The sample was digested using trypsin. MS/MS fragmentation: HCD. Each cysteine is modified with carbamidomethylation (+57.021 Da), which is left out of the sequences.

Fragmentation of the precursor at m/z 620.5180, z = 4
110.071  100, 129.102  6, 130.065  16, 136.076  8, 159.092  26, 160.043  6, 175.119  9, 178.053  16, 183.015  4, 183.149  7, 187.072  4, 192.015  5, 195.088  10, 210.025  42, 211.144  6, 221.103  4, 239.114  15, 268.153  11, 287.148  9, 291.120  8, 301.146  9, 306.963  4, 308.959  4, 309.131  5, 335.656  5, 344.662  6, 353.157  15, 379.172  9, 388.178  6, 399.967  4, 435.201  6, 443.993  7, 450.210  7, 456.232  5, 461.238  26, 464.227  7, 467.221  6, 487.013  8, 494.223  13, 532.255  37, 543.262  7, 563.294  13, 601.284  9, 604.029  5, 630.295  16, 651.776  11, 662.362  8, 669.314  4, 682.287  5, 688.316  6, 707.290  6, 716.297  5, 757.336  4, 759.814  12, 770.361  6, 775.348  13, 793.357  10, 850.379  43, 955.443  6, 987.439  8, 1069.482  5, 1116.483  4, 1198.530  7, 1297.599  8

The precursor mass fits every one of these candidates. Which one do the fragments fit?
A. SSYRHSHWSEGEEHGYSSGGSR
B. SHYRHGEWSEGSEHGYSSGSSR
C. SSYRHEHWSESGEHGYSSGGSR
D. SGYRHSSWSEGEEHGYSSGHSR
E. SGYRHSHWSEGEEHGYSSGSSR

Select D (SGYRHSSWSEGEEHGYSSGHSR). Looking at matched b and y ions, we get 1 for A, 2 for B, 1 for C, 20 for D and 7 for E.

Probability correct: 0.99
Fragment assignments: Imm-H at 110.07, Imm-Y at 136.08, Imm-W at 159.09, y1 at 175.12, int(EG) at 187.07, int(HG) at 195.09, b5²⁺ at 301.15, b6-H2O²⁺ at 335.66, b6²⁺ at 344.66, b7-H2O²⁺ at 379.17, b7²⁺ at 388.18, y4 at 456.23, b4 at 464.23, y9²⁺ at 494.22, y5 at 543.26, b5 at 601.28, y6 at 630.30, y12²⁺ at 651.78, b12²⁺ at 682.29, b6 at 688.32, y13-H2O²⁺ at 707.29, y13²⁺ at 716.30, b7-H2O at 757.34, y14²⁺ at 759.81, b7 at 775.35, y7 at 793.36, y8 at 850.38, y9 at 987.44, y10 at 1116.48
Probable second peptide in the scan: HTNPIVENGQTHPCQK [z=3] - b2 at 239.11, b3 at 353.16, y3 at 435.20, b4 at 450.21, y4 at 532.26, b5 at 563.29, b6 at 662.36, y5 at 669.31, y6 at 770.36, y8 at 955.44, y9 at 1069.48, y10 at 1198.53, y11 at 1297.60